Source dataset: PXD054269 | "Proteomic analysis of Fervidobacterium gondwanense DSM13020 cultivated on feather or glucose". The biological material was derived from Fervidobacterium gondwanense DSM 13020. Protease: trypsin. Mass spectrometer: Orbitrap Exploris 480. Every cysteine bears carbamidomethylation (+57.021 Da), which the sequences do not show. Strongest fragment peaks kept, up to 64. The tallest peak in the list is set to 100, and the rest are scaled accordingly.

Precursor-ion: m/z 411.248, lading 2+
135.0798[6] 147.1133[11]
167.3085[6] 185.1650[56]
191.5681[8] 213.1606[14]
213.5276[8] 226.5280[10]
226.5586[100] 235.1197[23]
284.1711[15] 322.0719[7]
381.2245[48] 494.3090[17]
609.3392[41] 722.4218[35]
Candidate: VLDLPHK
P(correct): 0.99
Mods: none
Calculated monoisotopic mass: 820.4807 Da
Matched intensity: 64%
Bond coverage: 6 of 6
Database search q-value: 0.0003
Protein match: Glyceraldehyde-3-phosphate dehydrogenase (SAMN02745226_01588, A0A1M7T5U4)
Position in protein: 185-191
Observed mass: 820.481 Da
Order taken from the database: none
Interpreted peaks: 185.1650 -> a2, 381.2245 -> y3, 609.3392 -> y5, 722.4218 -> y6, 235.1197 -> internal-PH, 494.3090 -> y4, 284.1711 -> y2, 213.1606 -> b2, 147.1133 -> y1